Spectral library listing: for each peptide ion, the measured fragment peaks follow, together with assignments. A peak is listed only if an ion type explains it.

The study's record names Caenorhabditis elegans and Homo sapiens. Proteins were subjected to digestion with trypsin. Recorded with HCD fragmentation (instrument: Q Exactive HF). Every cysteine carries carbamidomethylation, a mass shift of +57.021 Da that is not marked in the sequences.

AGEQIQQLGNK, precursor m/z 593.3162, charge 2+
84.045	34	E-H2O immonium
84.081	40	K-NH3 immonium
86.097	78	L/I immonium
101.071	46	a2
102.055	48	E immonium
129.066	43	b2
129.103	100	y1-H2O
130.087	33	y1-NH3
147.113	99	y1
240.098	24	b3-H2O
258.109	42	b3
315.131	22	internal-GEQ
318.178	45	y3
386.168	21	b4
431.261	33	y4
670.356	19	y6-NH3
687.375	29	y6
800.465	39	y7
911.494	18	y8-NH3
Confidence: very high, 99%

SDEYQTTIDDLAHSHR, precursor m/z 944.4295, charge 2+
136.076	35	Y immonium
158.093	7	y1-NH3
175.072	11	a2
175.119	57	y1
203.066	64	b2
230.114	9	internal-QT
245.077	9	internal-DE
265.119	7	internal-EY-CO
275.102	7	internal-EY-H2O
292.129	20	internal-YQ
293.114	7	internal-EY
304.114	8	a3
312.179	19	y2
314.097	7	b3-H2O
332.109	100	b3
399.211	32	y3
467.179	12	a4
495.173	27	b4
536.271	33	y4
607.306	28	y5
623.231	8	b5
633.322	9	y11(2+)
688.832	11	y12-NH3(2+)
720.394	41	y6
778.877	8	y13(2+)
835.418	39	y7
950.443	55	y8
1063.534	43	y9
1164.575	47	y10
1247.623	9	y11-H2O
1248.593	9	y11-NH3
1265.626	69	y11
1376.662	12	y12-NH3
1393.676	17	y12
Confidence: very high, 99%

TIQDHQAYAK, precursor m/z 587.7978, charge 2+
84.045	5	Q-NH3 immonium
84.081	15	K-NH3 immonium
86.097	11	L/I immonium
101.071	17	Q immonium
110.072	16	H immonium
129.102	27	y1-H2O
130.086	13	y1-NH3
136.076	9	Y immonium
147.113	25	y1
187.144	100	a2
200.139	3	y2-H2O
201.123	2	y2-NH3
215.139	12	b2
218.150	13	y2
244.093	9	internal-QD
266.124	4	internal-HQ
359.188	3	y6(2+)
381.152	6	internal-QDH
381.214	5	y3
452.187	3	internal-DHQA
452.251	6	y4
471.727	7	y8-H2O(2+)
472.218	13	y8-NH3(2+)
480.732	4	y8(2+)
509.212	3	internal-QDHQ
537.274	5	y9(2+)
580.314	4	y5
717.370	9	y6
723.346	4	b6
794.383	6	b7
832.396	8	y7
942.449	2	y8-H2O
943.431	9	y8-NH3
957.442	3	b8
960.449	10	y8
Confidence: very high, 99%

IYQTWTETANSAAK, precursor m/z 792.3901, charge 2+
129.103	63	y1-H2O
130.086	30	y1-NH3
136.076	100	Y immonium
147.113	58	y1
201.123	26	y2-NH3
212.103	26	internal-SAA-H2O
230.114	29	internal-SAA
249.159	64	a2
277.155	21	b2
376.224	21	y4
405.210	21	b3
490.262	19	y5
561.301	14	y6
662.344	22	y7
892.435	49	y9
1078.517	46	y10
1179.555	35	y11
Confidence: very high, 99%

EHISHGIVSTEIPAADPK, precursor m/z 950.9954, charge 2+
147.113	21	y1
187.108	6	internal-VS
226.155	18	y2-H2O
240.134	6	internal-PAA
244.166	100	y2
249.098	12	b2-H2O
267.109	27	b2
355.161	33	internal-PAAD
362.181	9	b3-H2O
380.195	22	b3
598.318	35	y6
604.286	8	b5
661.303	8	b6
774.384	15	b7
873.444	10	b8
924.458	6	y9-NH3
941.984	6	parent-H2O(2+)
1172.592	8	b11-H2O
1190.577	8	b11
1297.712	8	y13
1303.661	19	b12
1521.786	7	y15
1639.787	6	b16-H2O
1657.845	23	b16
Confidence: very high, 99%